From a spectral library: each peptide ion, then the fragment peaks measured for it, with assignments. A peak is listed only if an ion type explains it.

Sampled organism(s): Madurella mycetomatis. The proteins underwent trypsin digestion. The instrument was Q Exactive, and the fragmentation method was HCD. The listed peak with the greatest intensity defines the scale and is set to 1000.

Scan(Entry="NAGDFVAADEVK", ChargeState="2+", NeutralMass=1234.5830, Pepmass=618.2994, peakList=[(147.11,337,"y1"),(158.09,1000,"a2"),(169.06,232,"b2-NH3"),(186.09,619,"b2"),(201.12,203,"int(EV-CO)"),(229.12,177,"int(EV)"),(244.09,156,"int(AGD)"),(245.08,394,"int(DE)"),(246.18,267,"y2"),(258.11,198,"int(AAD)"),(263.10,159,"int(DF)"),(316.11,172,"int(ADE)"),(357.21,193,"y3-H2O"),(387.15,233,"int(AADE)"),(490.25,253,"y4"),(561.29,334,"y5"),(632.33,896,"y6"),(731.39,345,"y7"),(1050.51,274,"y10")])
Estimated probability: 0.99

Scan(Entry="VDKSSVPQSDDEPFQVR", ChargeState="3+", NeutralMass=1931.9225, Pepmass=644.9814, peakList=[(175.12,1000,"y1"),(198.12,263,"int(PQ-CO)"),(226.12,908,"int(PQ)"),(274.19,211,"y2"),(313.15,222,"int(PQS)"),(323.69,197,"y5²⁺"),(343.20,217,"b3"),(373.19,363,"int(PFQ)"),(402.24,420,"y3"),(412.22,179,"b4-H2O"),(430.23,206,"b4"),(499.25,278,"b5-H2O"),(517.26,208,"b5"),(543.21,369,"int(PQSDD)"),(549.32,557,"y4"),(598.32,333,"b6-H2O"),(616.33,664,"b6"),(629.34,271,"y5-NH3"),(757.40,380,"y6-H2O"),(775.40,721,"y6"),(890.43,562,"y7"),(1005.47,350,"y8"),(1092.49,849,"y9"),(1203.54,258,"y10-NH3")])
Estimated probability: 0.99

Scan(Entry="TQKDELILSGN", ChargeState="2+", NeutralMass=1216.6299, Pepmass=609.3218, peakList=[(173.06,1000,"y2-NH3"),(190.08,825,"y2"),(230.11,382,"b2"),(260.09,242,"y3-NH3"),(277.11,571,"y3"),(358.16,435,"int(DEL)"),(473.24,231,"b4"),(486.26,400,"y5-NH3"),(599.34,526,"y6-NH3"),(602.28,240,"b5"),(687.37,190,"a6"),(697.36,257,"b6-H2O"),(698.34,199,"b6-NH3"),(715.36,629,"b6"),(828.44,391,"b7")])
Estimated probability: 0.99

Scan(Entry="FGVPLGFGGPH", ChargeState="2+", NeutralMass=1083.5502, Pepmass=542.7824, peakList=[(143.12,199,"int(LG-CO)"),(155.08,110,"int(GP)"),(156.08,406,"y1"),(171.11,273,"int(LG)"),(177.10,179,"a2"),(183.15,533,"int(PL-CO)"),(205.10,609,"b2"),(211.14,250,"int(PL)"),(235.12,165,"y2-H2O"),(253.13,535,"y2"),(310.15,211,"y3"),(319.14,100,"int(GFGG)"),(367.17,493,"y4"),(514.24,213,"y5"),(529.27,130,"int(PLGFGG)"),(571.26,1000,"y6"),(684.34,530,"y7"),(781.39,570,"y8")])
Estimated probability: 0.99